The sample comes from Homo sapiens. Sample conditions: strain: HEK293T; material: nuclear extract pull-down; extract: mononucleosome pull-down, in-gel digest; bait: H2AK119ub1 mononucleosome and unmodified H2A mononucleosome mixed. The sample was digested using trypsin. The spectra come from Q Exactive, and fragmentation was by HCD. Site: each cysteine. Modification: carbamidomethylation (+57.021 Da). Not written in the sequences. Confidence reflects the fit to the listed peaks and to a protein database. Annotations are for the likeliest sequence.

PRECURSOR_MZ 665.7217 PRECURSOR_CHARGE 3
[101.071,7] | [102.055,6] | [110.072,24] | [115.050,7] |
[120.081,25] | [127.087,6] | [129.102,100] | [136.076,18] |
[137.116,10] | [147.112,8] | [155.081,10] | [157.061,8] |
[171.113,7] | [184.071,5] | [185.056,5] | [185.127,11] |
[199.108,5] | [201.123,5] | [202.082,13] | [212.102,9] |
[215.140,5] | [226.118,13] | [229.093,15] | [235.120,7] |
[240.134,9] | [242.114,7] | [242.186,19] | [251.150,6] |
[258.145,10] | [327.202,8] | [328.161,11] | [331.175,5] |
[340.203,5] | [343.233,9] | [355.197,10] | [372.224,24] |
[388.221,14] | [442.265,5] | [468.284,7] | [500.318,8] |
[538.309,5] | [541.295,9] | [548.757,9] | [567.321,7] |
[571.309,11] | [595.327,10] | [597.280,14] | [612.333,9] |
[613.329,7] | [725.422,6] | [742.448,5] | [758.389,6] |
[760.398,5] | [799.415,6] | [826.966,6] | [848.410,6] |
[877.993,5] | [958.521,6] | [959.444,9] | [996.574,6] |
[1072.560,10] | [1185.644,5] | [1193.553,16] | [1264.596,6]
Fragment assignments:
147.112  y1
372.224  y3
500.318  y4
742.448  y6
958.521  y8
1072.560  y9
1185.644  y10
826.966  y15^2
242.186  b2
343.233  b3
129.102  y1-18
258.145  y2-17
355.197  y3-17
612.333  y5-17
725.422  y6-17
242.114  internal-PSG
327.202  internal-KTP
468.284  internal-LEKP
101.071  imm(Q)
102.055  imm(E)
Plausible peptides:
* IKTPSGLLINSELEKPQK (99%)
Modifications: none
Theoretical neutral mass: 1994.1412 Da
Precursor mass error: +1.0 ppm
Matched intensity: 40%
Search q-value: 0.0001
Protein: Histone-lysine N-methyltransferase 2A (KMT2A, Q03164)